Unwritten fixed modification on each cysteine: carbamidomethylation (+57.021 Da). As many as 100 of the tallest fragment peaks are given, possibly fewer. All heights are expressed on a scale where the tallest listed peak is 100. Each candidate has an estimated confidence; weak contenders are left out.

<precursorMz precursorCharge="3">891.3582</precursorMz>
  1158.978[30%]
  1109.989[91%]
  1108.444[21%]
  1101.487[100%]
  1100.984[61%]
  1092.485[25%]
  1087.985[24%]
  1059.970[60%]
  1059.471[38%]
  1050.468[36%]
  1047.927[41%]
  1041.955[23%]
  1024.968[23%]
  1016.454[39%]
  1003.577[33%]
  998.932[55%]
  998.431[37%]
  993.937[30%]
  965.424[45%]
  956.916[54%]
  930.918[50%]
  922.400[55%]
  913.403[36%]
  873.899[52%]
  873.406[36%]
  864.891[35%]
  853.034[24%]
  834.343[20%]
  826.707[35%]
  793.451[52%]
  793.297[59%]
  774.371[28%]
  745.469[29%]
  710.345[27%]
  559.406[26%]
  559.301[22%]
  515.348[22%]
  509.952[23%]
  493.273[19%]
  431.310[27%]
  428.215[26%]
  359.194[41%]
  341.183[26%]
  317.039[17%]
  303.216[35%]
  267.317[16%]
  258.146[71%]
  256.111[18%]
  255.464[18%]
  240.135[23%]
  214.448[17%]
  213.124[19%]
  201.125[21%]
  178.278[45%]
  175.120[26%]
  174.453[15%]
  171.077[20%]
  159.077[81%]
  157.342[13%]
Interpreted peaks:
mz,ion
159.077,b(2)
240.135,b(3)-H2O
258.146,b(3)
303.216,y(2)
341.183,b(4)-H2O
359.194,b(4)
428.215,b(5)-H3PO4
431.310,y(3)
493.273,y(8)-NH3++
559.301,y(9)++
559.406,y(4)
745.469,y(6)
774.371,y(13)++
873.406,y(15)-H3PO4++
873.899,y(15)-H3PO4++ 13C
922.400,y(15)++
930.918,y(16)-H3PO4++
1158.978,y(20)-H3PO4++
Likeliest peptide: TGVTS[Phospho]TSDS[Phospho]EEEGDDQEGEKKRK [about even, 60%] / TGVTSTS[Phospho]DS[Phospho]EEEGDDQEGEKKRK [less likely, 20%] / TGVTST[Phospho]SDS[Phospho]EEEGDDQEGEKKRK [less likely, 10%] / TGVT[Phospho]STSDS[Phospho]EEEGDDQEGEKKRK [less likely, 10%]
Same sequence; the site is what is uncertain.

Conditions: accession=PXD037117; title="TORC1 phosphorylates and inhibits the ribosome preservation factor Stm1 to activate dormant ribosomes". The study's record names Saccharomyces cerevisiae and Homo sapiens. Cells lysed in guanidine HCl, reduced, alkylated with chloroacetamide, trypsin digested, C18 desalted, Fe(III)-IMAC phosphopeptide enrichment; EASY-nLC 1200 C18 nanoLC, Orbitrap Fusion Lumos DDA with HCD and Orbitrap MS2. Analysis was carried out on Orbitrap Fusion Lumos.